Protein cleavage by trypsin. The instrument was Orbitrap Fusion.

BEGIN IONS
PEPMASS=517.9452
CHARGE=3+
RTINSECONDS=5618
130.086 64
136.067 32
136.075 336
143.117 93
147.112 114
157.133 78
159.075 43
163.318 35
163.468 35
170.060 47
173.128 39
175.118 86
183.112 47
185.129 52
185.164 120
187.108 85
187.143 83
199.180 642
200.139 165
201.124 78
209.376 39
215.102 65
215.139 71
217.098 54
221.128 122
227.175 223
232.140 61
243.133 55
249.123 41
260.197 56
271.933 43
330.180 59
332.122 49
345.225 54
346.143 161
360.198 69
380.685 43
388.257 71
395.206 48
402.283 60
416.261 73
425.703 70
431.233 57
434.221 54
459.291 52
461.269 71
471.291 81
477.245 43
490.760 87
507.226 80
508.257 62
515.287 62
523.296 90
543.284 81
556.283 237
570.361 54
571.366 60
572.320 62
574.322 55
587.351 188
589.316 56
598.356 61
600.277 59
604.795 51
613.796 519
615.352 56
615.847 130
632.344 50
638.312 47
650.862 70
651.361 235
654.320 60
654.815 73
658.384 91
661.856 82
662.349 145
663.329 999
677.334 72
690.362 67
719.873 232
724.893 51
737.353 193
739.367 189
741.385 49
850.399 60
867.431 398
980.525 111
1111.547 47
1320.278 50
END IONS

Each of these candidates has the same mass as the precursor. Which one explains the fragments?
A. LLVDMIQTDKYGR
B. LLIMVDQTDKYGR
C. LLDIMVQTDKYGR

A, that is, LLVDMIQTDKYGR. Match counts for b and y ions: 16 for A, 12 for B and 10 for C.

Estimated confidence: 99%
Peak labels:
136.075  immonium Y
175.118  y1
187.108  int(VD-28)
199.180  a2
215.102  int(VD)
227.175  b2
232.140  y2
346.143  int(VDM)
395.206  y3
425.703  y7-17^2
434.221  y7^2
490.760  y8^2
523.296  y4
556.283  y9^2
572.320  b5
604.795  y10-18^2
613.796  y10^2
654.320  y11-18^2
654.815  y11-17^2
663.329  y11^2
719.873  y12^2
739.367  y6
850.399  y7-17
867.431  y7
980.525  y8
1111.547  y9